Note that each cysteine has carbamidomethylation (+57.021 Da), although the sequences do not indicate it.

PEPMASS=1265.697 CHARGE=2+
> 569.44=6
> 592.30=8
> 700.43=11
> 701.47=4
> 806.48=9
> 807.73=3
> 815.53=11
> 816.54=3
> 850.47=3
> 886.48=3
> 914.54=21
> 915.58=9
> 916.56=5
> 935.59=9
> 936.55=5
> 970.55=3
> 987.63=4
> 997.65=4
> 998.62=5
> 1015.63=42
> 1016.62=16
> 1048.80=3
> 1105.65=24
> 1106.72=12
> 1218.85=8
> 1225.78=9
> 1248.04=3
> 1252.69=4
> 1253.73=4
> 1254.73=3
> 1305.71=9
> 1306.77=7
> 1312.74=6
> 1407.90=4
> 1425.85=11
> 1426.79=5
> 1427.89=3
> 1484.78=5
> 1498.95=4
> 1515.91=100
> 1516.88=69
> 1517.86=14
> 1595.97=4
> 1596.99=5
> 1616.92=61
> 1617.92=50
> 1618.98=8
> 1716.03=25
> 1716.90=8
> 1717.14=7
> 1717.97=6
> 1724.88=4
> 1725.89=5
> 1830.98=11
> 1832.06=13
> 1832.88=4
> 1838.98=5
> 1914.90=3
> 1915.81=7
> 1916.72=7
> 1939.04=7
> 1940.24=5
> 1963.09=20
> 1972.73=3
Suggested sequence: KDVLLMDVTPLSLGIETLGGVMTK
Confidence: 99%
Modified residues: none
Calculated monoisotopic mass: 2529.3798 Da
Intensity explained: 83%
Organism: Acidithiobacillus caldus
Neutral mass: 2529.379 Da
Fragment annotation: 569.44 (b5); 592.30 (y6); 700.43 (b6); 701.47 (b6 isotope); 806.48 (y8); 815.53 (b7); 816.54 (b7 isotope); 886.48 (a8); 914.54 (b8); 915.58 (b8 isotope); 935.59 (y9); 936.55 (y9 isotope); 987.63 (a9); 997.65 (b9-H2O); 998.62 (b9-NH3); 1015.63 (b9); 1016.62 (b9 isotope); 1048.80 (y10); 1105.65 (y11); 1106.72 (y11 isotope); 1218.85 (y12); 1225.78 (b11); 1305.71 (y13); 1306.77 (y13 isotope); 1312.74 (b12); 1407.90 (b13-H2O); 1425.85 (b13); 1426.79 (b13 isotope); 1498.95 (y15-NH3); 1515.91 (y15); 1516.88 (y15 isotope); 1595.97 (b15); 1596.99 (b15 isotope); 1616.92 (y16); 1617.92 (y16 isotope); 1716.03 (y17); 1716.90 (y17 isotope); 1724.88 (b16); 1830.98 (y18); 1832.06 (y18 isotope); 1939.04 (b18)

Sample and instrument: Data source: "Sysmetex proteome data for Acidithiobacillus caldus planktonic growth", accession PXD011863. The sample was sourced from Acidithiobacillus caldus. Conditions of this sample: material: planktonic cells. Digestion of the proteins employed trypsin. MS used: LTQ Orbitrap Elite. MS2 resolution: low (0.5 m/z tolerance).